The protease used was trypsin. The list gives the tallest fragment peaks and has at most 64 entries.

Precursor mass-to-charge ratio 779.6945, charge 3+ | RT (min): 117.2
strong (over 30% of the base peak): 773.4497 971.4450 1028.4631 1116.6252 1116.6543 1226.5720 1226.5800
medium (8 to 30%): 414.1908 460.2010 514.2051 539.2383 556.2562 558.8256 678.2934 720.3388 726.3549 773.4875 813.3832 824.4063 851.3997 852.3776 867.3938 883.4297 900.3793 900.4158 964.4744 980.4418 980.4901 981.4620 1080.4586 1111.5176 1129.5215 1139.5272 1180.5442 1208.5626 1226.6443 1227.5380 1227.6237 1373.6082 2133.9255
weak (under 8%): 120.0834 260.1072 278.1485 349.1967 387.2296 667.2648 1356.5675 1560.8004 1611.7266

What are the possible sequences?
LAMQEFMIM(+15.99)PTGASSFTEAMK
Assignment confidence: confident, 98%

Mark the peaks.
| m/z | ion |
|---|---|
| 1226.5720 | y12+ |
| 1028.4631 | y10+ |
| 971.4450 | y9+ |
| 1111.5176 | b9+ |
| 900.4158 | y8+ |
| 1208.5626 | b10+ |
| 964.4744 | b8+ |
| 1129.5215 | y11+ |
| 678.2934 | y13-H2O++ |
| 813.3832 | y7+ |
| 726.3549 | y6+ |
| 556.2562 | y11-H2O++ |
| 720.3388 | b6+ |
| 1373.6082 | y13+ |
| 539.2383 | internal FMIM(+15.99) |
| 278.1485 | y2+ |
| 120.0834 | imm F |
| 260.1072 | internal MQ |
| 349.1967 | y3+ |
| 1611.7266 | b15+ |
| 1356.5675 | y13-NH3+ |

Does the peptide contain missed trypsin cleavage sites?
No site was missed.